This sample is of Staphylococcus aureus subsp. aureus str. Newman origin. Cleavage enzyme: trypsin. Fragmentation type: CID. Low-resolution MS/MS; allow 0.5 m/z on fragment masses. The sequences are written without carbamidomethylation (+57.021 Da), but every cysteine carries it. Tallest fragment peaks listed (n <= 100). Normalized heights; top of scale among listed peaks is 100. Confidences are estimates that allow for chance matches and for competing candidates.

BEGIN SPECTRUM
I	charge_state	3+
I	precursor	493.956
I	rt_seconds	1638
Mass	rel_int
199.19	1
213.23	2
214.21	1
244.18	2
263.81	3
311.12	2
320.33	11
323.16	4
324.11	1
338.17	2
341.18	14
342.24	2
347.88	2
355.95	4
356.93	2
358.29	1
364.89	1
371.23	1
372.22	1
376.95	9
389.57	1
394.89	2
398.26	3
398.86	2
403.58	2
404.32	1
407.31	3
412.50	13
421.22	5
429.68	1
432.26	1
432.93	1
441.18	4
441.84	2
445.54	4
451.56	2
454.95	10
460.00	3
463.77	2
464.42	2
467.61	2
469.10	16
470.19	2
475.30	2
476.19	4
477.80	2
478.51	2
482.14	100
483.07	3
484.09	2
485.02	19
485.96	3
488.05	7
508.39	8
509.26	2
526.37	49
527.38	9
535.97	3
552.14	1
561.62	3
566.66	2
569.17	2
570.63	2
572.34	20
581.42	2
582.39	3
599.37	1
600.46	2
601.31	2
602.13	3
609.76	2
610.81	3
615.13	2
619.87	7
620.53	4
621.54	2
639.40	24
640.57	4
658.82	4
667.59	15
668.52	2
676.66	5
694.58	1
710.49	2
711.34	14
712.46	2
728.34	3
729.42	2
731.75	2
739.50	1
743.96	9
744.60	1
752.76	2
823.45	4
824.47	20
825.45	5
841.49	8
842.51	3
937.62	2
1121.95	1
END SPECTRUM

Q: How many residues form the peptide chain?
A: Number of residues: 13.

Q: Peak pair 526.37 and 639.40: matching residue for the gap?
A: The interval measures 113.03 and matches leucine or isoleucine (L/I), residue mass 113.08.

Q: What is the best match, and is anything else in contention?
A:
#1 QINKDELIGKPPK: 0.99

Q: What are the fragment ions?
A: 320.33 [y6++], 323.16 [y3-H2O], 341.18 [y3], 376.95 [y7++], 421.22 [b7++], 441.18 [y8++], 469.10 [y4 or b8-H2O++], 477.80 [b8++], 508.39 [y5-H2O], 526.37 [y5], 527.38 [y5 isotope], 619.87 [y11++], 639.40 [y6], 640.57 [y6 isotope], 667.59 [b12++ or y12-H2O++], 676.66 [y12++], 711.34 [b6-NH3], 712.46 [b6-NH3 isotope], 728.34 [b6], 823.45 [b7-H2O], 824.47 [b7-NH3], 825.45 [b7-NH3 isotope], 841.49 [b7], 842.51 [b7 isotope]

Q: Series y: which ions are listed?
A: y3, y5, y6, y7, y8, y11 and y12.